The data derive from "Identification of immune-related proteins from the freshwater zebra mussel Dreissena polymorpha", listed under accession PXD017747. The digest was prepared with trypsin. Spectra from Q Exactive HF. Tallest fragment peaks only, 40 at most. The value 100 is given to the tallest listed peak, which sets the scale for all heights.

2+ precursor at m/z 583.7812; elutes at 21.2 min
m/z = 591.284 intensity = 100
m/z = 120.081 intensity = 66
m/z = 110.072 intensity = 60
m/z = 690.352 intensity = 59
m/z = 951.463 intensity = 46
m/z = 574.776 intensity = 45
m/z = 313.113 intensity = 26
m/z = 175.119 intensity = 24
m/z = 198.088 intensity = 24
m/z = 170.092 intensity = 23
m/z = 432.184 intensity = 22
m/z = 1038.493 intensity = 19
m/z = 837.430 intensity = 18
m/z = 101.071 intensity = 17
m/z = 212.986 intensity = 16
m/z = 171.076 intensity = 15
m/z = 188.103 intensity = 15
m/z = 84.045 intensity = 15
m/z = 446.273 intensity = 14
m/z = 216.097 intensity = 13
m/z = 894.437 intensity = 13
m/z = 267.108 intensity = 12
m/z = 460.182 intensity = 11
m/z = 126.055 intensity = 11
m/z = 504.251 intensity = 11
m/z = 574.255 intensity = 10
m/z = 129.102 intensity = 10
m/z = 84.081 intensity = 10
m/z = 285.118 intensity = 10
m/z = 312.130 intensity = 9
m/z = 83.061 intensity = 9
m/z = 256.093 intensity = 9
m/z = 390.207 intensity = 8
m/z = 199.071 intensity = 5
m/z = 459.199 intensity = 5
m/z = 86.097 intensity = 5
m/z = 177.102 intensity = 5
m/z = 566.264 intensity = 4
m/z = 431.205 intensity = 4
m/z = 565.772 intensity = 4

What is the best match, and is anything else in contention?
QSGGFVSNNTR (very strong, 99%)

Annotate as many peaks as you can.
84.045 -> imm(Q-NH3), 101.071 -> a1, 120.081 -> imm(F), 175.119 -> y1, 188.103 -> a2, 198.088 -> b2-H2O, 199.071 -> b2-NH3, 216.097 -> b2, 256.093 -> b3-NH3, 312.130 -> b4-H2O, 313.113 -> b4-NH3, 390.207 -> y3, 459.199 -> b5-H2O, 460.182 -> b5-NH3, 504.251 -> y4, 574.255 -> y5-NH3, 574.776 -> parent-H2O++, 591.284 -> y5, 690.352 -> y6, 894.437 -> y8, 951.463 -> y9, 1038.493 -> y10

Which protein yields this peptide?
Uncharacterized protein (DPMN_194090, A0A9D3Y3I4), residues 103 to 113.